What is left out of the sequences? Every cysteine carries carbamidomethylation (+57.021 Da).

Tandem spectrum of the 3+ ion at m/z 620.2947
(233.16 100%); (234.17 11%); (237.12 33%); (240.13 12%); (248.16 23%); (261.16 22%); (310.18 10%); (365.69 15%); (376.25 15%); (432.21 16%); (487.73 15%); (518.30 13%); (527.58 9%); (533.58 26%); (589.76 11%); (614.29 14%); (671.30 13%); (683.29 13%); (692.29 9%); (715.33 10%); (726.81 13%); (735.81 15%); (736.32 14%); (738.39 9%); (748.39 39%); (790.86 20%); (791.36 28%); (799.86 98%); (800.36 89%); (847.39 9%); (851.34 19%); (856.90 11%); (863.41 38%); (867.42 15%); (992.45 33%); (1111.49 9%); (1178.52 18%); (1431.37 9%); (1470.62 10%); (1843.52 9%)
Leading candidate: no confident match
Observed mass: 1857.862 Da

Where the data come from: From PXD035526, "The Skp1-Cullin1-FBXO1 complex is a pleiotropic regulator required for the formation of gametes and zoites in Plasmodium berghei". Species of origin: Plasmodium berghei anka. Sample details: strain: ANKA; extract: anti-HA co-immunoprecipitation. Fragment tolerance: 0.5 m/z.